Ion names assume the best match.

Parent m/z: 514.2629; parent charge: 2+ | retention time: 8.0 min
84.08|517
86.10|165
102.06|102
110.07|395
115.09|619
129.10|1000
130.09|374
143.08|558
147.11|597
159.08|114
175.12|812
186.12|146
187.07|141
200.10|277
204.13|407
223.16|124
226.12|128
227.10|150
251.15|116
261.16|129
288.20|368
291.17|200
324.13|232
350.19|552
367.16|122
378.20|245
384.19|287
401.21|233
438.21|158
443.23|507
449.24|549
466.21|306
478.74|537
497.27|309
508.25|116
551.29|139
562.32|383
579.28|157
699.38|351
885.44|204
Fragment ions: y1 at 147.11; y2 at 204.13; y3 at 291.17; y4 at 378.20; y5 at 449.24; y6 at 562.32; y7 at 699.38; y7++ at 350.19; y9 at 885.44; y9++ at 443.23; y10++ at 478.74; b2 at 143.08; b3 at 200.10; b5 at 466.21; b6 at 579.28; y1-H2O at 129.10; y1-NH3 at 130.09; y2-H2O at 186.12; a2 at 115.09; a5 at 438.21; a6 at 551.29; internal-AS at 159.08; internal-GE at 187.07; internal-HI-CO at 223.16; internal-HI at 251.15; internal-GEH at 324.13; immonium K-NH3 at 84.08; immonium L/I at 86.10; immonium E at 102.06; immonium H at 110.07
Putative peptide: AAGEHIASSGK (prob. 0.99)
Modified residues: none
Mass error: +1.8 ppm
Explained intensity: 79%
Backbone bonds with an ion: 10 of 10
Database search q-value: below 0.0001
Source protein: G domain-containing protein (C18B2.5, H2KYV3)
Position in protein: 421-431
Protein's organism: Caenorhabditis elegans
Order taken from the database: none

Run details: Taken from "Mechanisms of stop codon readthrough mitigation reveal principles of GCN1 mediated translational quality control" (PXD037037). The study's record names Caenorhabditis elegans and Homo sapiens. Proteins were digested with trypsin. Precursors were fragmented using HCD; instrument: Q Exactive HF.